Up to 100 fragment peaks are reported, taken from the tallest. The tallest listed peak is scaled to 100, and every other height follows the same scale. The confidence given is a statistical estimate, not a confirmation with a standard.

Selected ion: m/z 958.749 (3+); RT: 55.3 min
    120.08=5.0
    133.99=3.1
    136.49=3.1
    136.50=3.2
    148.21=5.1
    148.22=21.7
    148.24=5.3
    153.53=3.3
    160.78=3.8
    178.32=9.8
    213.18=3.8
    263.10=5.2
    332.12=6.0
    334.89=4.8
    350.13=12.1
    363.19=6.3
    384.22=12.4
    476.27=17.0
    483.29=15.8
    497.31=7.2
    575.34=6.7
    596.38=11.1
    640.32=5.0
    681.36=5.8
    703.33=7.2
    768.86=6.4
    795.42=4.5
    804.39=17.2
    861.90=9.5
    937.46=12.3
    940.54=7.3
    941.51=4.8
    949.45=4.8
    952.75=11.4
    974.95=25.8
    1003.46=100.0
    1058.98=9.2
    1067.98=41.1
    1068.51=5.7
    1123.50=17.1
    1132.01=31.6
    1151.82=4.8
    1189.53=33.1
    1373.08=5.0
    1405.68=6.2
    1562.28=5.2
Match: FDSFDQEGPEDAWASSRPANGSAGGYR (prob. 0.90)
Modified residues: none | Elemental formula: C123H172N36O45 | Calculated monoisotopic mass: 2873.2277 Da | Matched intensity: 62% | Backbone bonds with an ion: 12 of 26 | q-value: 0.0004
Interpreted peaks: 120.08 immonium F; 263.10 b2; 332.12 b3-H2O; 350.13 b3; 640.32 y13++; 768.86 y15++; 804.39 y16++; 861.90 y17++; 949.45 y10; 952.75 precursor-H2O+++; 974.95 y19++; 1003.46 y20++; 1058.98 y21-H2O++; 1067.98 y21++; 1123.50 y22-NH3++; 1132.01 y22++; 1189.53 y23++

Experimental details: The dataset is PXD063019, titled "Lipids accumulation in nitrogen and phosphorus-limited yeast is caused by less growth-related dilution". Species in the dataset: Yarrowia lipolytica and Rhodotorula toruloides. Recorded for this sample: strain: IFO0880; material: cells; method: label-free data-dependent acquisition, Orbitrap Fusion Lumos. Protein digestion was performed with trypsin. The method of fragmentation was HCD.